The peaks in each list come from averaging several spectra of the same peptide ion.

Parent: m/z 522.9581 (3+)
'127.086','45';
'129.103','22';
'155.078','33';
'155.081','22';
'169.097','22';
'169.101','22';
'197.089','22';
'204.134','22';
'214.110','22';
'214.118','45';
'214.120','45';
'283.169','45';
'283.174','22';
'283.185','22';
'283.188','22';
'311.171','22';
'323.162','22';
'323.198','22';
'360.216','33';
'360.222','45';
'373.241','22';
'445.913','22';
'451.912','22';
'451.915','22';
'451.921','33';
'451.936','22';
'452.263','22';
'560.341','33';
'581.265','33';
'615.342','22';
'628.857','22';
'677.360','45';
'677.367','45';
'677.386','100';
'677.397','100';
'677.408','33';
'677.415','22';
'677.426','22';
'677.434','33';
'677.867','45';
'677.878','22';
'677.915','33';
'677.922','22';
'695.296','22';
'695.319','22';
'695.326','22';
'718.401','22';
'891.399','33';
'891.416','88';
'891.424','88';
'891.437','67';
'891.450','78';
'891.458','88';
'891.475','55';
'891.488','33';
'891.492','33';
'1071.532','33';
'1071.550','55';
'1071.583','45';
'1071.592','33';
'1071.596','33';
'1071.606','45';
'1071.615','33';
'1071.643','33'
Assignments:
m/z 204.134: y2
m/z 360.222: y4
m/z 560.341: y6
m/z 718.401: y8
m/z 452.263: y11^2
m/z 1071.583: y13
m/z 628.857: y15^2
m/z 677.386: y16^2
m/z 451.921: y16^3
m/z 214.118: b2
m/z 311.171: b3
m/z 129.103: y1-H2O
m/z 197.089: b2-NH3
m/z 283.174: a3
Proposed peptides: {"VNPGKPAGGAGTTVGVGK": 0.90}
Chemical formula: C67H115N21O22
Theoretical neutral mass: 1565.8526 Da
Cleavages seen: 8 of 17

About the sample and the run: The sample was sourced from Zea mays. Fragmented by CID.